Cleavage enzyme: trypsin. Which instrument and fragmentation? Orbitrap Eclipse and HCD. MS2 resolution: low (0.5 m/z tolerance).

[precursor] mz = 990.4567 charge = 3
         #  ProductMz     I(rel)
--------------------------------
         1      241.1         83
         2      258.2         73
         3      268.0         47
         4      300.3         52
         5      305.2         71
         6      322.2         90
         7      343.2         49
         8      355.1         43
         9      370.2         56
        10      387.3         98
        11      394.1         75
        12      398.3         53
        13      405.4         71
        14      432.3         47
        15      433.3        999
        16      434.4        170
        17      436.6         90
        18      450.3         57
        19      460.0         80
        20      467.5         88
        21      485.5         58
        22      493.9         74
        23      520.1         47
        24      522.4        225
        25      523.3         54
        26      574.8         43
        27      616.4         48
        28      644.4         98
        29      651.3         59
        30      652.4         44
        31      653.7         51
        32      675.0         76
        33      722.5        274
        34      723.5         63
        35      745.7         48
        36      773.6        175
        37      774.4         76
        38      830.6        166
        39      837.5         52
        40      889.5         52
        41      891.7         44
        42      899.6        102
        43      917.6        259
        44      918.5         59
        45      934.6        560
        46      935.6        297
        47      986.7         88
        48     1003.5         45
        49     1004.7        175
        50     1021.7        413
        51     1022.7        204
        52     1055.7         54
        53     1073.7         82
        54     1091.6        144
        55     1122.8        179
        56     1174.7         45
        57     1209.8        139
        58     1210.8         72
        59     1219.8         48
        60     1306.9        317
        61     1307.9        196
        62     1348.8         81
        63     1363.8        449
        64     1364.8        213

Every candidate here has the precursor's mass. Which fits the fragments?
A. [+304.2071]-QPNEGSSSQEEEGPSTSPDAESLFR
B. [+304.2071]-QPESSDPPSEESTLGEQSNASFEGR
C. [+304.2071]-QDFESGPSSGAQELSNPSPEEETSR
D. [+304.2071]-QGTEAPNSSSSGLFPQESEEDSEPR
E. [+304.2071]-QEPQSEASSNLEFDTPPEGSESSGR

Result: A, [+304.2071]-QPNEGSSSQEEEGPSTSPDAESLFR. b and y ions matched to peaks: 22 for A, 2 for B, 6 for C, 2 for D and 4 for E.

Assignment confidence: confident, 99%
Peak identities: y(2)-NH3+ 305.2, y(2)+ 322.2, a(1)+ 405.4, b(1)+ 433.3, b(1)+ 13C 434.4, y(4)+ 522.4, y(4)+ 13C 523.3, a(3)+ 616.4, b(3)+ 644.4, y(5)+ 651.3, y(6)+ 722.5, y(6)+ 13C 723.5, b(4)+ 773.6, b(5)+ 830.6, y(7)+ 837.5, b(6)-H2O+ 899.6, b(6)+ 917.6, b(6)+ 13C 918.5, y(8)+ 934.6, y(8)+ 13C 935.6, b(7)-H2O+ 986.7, b(7)+ 1004.7, y(9)+ 1021.7, y(9)+ 13C 1022.7, b(8)-H2O+ 1073.7, b(8)+ 1091.6, y(10)+ 1122.8, y(11)+ 1209.8, y(11)+ 13C 1210.8, b(9)+ 1219.8, y(12)+ 1306.9, y(12)+ 13C 1307.9, b(10)+ 1348.8, y(13)+ 1363.8, y(13)+ 13C 1364.8